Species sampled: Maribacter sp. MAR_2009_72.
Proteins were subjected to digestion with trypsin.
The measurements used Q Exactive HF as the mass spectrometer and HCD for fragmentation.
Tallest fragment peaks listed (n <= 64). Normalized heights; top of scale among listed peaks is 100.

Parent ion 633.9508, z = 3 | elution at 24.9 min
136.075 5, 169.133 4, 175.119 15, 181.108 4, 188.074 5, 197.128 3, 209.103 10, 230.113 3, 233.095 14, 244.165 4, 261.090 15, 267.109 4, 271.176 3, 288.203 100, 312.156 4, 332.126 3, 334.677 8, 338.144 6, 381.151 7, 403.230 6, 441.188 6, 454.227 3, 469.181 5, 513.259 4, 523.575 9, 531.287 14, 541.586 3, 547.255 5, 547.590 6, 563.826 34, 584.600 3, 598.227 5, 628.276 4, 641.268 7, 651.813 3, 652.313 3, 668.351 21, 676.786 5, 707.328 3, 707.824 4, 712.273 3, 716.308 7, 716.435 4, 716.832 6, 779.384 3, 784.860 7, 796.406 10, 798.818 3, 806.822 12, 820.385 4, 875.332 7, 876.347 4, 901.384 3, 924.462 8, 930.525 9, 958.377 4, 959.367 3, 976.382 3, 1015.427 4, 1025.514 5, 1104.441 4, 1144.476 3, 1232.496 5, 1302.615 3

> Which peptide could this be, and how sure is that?
1) MEAHENYTQQHQDIR (prob. 99%)

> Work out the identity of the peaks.
175.119 y1 +R, 288.203 y2 +I, 403.230 y3 +D, 531.287 y4 +Q, 668.351 y5 +H, 334.677 y5(2+), 796.406 y6 +Q, 924.462 y7 +Q, 1025.514 y8 +T, 513.259 y8(2+), 1302.615 y10 +NY, 651.813 y10(2+), 784.860 y12(2+) +HE, 523.575 y12(3+), 820.385 y13(2+) +A, 547.255 y13(3+), 261.090 b2 +ME, 332.126 b3 +A, 469.181 b4 +H, 598.227 b5 +E, 712.273 b6 +N, 875.332 b7 +Y, 976.382 b8 +T, 1104.441 b9 +Q, 1232.496 b10 +Q, 806.822 b13(2+) +HQD, 271.176 y2-NH3, 779.384 y6-NH3, 454.227 y7-NH3(2+), 707.328 y11-H2O(2+), 707.824 y11-NH3(2+), 958.377 b8-H2O, 233.095 a2, 441.188 a4, 628.276 precursor-NH3(3+), 181.108 int AH-CO, 209.103 int AH, 230.113 int TQ, 267.109 int HE, 338.144 int EAH, 381.151 int HEN, 136.075 immonium Y, 547.590 y13(3+) 13C, 652.313 y10(2+) 13C